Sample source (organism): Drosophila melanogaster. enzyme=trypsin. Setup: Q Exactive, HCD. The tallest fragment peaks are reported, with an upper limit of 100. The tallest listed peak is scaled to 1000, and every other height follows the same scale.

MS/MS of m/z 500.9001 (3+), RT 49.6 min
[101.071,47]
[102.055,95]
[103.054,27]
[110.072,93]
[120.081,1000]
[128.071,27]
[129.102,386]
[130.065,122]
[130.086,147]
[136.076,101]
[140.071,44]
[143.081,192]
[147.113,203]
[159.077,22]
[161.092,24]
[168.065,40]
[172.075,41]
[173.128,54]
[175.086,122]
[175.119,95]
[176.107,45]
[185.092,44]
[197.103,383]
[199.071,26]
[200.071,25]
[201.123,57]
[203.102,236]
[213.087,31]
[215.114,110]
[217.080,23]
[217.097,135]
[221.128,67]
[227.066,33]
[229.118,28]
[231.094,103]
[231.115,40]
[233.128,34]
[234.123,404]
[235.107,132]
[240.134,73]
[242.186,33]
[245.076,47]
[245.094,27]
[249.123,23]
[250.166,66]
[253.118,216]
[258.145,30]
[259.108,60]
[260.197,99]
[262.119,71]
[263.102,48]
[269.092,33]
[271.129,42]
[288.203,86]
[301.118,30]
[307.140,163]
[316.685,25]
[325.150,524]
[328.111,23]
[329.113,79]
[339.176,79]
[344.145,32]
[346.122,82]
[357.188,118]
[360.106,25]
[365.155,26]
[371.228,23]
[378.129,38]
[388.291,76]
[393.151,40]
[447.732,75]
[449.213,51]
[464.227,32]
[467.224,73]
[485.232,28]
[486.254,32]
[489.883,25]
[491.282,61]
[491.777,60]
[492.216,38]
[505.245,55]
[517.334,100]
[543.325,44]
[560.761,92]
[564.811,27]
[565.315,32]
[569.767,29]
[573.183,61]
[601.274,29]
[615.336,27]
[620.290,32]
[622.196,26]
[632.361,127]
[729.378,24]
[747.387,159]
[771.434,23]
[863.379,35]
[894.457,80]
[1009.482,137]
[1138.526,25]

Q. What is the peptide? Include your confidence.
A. NFTEDFDDEKLK (firm)

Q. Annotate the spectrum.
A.
102.055 immonium E
120.081 immonium F
129.102 y1-H2O
130.086 y1-NH3
147.113 y1
234.123 a2
242.186 y2-H2O
245.094 b2-NH3
250.166 y4-H2O++
260.197 y2
262.119 b2
316.685 y5++
328.111 internal TED-H2O
346.122 internal TED
360.106 internal DDE
371.228 internal EKL
378.129 internal DFD
388.291 y3
447.732 y7++
486.254 internal DEKL
505.245 y8++
517.334 y4
560.761 y9-H2O++
569.767 y9++
615.336 y5-NH3
620.290 y10++
632.361 y5
729.378 y6-H2O
747.387 y6
894.457 y7
1009.482 y8
1138.526 y9

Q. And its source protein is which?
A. Polyadenylate-binding protein (pAbp, P21187), residues 189 to 200.

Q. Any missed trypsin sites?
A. Count: 1. Location: after K10.